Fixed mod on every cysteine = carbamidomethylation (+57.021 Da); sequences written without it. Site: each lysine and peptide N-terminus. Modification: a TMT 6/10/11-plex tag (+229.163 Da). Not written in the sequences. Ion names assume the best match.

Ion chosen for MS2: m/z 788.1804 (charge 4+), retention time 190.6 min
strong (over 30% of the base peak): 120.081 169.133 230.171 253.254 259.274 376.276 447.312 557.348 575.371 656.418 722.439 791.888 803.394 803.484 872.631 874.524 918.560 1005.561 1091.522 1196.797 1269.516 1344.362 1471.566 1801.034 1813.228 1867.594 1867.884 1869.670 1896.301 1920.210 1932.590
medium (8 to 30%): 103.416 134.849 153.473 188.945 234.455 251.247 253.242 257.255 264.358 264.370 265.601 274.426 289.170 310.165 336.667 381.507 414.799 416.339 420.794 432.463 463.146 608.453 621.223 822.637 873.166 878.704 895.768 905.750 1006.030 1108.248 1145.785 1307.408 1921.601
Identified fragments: y1 376.28; y2 447.31; y3 575.37; y4 722.44; y6 918.56; b3 557.35; b4 656.42; b5 803.48; b6 874.52; b7 1005.56; Imm-F 120.08; tag ion 230.17
Suggested sequence: VIDVFAMPQSGTGVSVEAVDPVFQAK 90%
Chemical formula: C137[13C]8H231N31[15N]2O42S
Monoisotopic mass: 3148.6884 Da
Protein's organism: Mytilus galloprovincialis
Measured neutral mass: 3148.692 Da

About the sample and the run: Origin (species): Mytilus galloprovincialis. Sample details: material: oocytes; multiplexed conditions: seawater control, DMSO 1.5 M, ethylene glycol 1.5 M, each cryoprotectant with flash freezing or monitored slow freezing; fraction: 6. Enzymatic digestion was performed using trypsin. Analysis was carried out on LTQ Orbitrap Elite.